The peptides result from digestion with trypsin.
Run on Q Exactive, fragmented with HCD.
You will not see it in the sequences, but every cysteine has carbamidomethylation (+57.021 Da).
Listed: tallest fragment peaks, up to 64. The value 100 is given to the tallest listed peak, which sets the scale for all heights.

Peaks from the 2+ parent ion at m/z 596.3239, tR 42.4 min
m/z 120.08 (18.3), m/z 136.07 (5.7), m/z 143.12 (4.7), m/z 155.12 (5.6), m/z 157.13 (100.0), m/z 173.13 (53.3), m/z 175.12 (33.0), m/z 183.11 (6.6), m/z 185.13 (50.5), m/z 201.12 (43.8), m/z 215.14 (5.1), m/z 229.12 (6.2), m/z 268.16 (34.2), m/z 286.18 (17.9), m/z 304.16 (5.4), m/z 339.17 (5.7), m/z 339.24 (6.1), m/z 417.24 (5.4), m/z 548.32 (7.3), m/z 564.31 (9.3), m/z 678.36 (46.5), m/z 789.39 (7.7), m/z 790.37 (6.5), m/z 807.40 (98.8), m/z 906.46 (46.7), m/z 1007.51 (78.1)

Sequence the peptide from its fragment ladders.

The neutral mass calculated from the precursor m/z 596.3239 and charge 2+ is 1190.633 Da.

Reading the y ions from the C-terminus, with water plus a proton (19.018) as the start:
y1 175.12: +156.10 = R
y2 304.16: +129.04 = E
y3 417.24: +113.08 = L/I
y4 564.31: +147.07 = F
y5 678.36: +114.05 = N
y6 807.40: +129.04 = E
y7 906.46: +99.06 = V
y8 1007.51: +101.05 = T
MH+ - last y ion: 184.13 = possibly A + L/I

Here is the b series, read from the N-terminus and starting from a proton (1.007):
b2 185.13: +184.12 = possibly A + L/I
b3 286.18: +101.05 = T

Result: [gap 184.12]TVENFLER, incomplete where a mass is shown. I and L are not distinguished.

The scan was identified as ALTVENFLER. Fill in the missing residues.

AL accounts for the 184.12 gap (calc. 184.121).
Calculated mass 1190.630 Da; observed 1190.633 Da.

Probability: 0.99
Explained peaks: 120.08 = immonium F; 157.13 = a2; 173.13 = internal TV-CO; 175.12 = y1; 183.11 = internal TV-H2O; 185.13 = b2; 201.12 = internal TV; 215.14 = internal LT; 229.12 = internal VE; 268.16 = b3-H2O; 286.18 = b3; 304.16 = y2; 417.24 = y3; 564.31 = y4; 678.36 = y5; 789.39 = y6-H2O; 790.37 = y6-NH3; 807.40 = y6; 906.46 = y7; 1007.51 = y8